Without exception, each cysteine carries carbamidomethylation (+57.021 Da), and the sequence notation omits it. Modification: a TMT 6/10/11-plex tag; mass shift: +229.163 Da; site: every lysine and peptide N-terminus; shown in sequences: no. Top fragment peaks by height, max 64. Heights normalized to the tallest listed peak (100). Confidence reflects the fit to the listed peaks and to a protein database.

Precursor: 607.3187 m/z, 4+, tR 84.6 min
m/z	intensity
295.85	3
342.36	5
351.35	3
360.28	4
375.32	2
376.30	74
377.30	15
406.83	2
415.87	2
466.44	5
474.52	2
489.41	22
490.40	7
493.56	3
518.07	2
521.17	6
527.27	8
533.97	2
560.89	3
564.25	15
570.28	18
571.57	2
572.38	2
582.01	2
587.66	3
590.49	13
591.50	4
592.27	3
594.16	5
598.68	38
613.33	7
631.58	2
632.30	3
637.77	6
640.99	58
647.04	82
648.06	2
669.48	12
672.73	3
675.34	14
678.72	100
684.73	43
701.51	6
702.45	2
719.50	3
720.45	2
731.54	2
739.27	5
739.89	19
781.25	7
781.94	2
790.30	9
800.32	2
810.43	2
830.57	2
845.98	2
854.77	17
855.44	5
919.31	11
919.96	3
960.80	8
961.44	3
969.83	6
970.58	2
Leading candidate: GWSHIHNTWETEETLK
Confidence: 99%
Competing matches: none
Molecular formula: C104[13C]8H166N26[15N]2O32
Error: +1.0 ppm
Bond coverage: 7 of 15
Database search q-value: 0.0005
Protein match: Chromodomain-helicase-DNA-binding protein 1 (CHD1, O14646)
Protein's organism: Homo sapiens
Measured neutral mass: 2425.246 Da
Order taken from the database: G1-T8, E10-T11
Peak annotations: 647.04 [b14^3], 376.30 [y1], 684.73 [b15^3], 489.41 [y2], 570.28 [b12^3], 854.77 [b12^2], 377.30 [y1 iso1], 675.34 [b9^2], 590.49 [y3], 669.48 [a4], 919.31 [b13^2], 790.30 [b11^2], 527.27 [b11^3], 490.40 [y2 iso1], 701.51 [y4-H2O], 591.50 [y3 iso1], 719.50 [y4], 582.01 [b8^2]

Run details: The sample was taken from Homo sapiens. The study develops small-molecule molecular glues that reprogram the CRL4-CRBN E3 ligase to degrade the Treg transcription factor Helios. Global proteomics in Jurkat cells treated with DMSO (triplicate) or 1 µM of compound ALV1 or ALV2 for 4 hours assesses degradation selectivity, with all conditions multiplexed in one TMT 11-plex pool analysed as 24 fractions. Recorded for this sample: run type: fraction series; strain: Jurkat; material: cells; health: T-cell acute lymphoblastic leukemia cell line; time: 4 hours; tmt channels: vehicle (DMSO) x3, ALV1 1 µM, ALV2 1 µM; fraction: 8. Proteins were subjected to digestion with trypsin. Instrument: Orbitrap Fusion Lumos, CID. Low-resolution MS/MS; allow 0.5 m/z on fragment masses.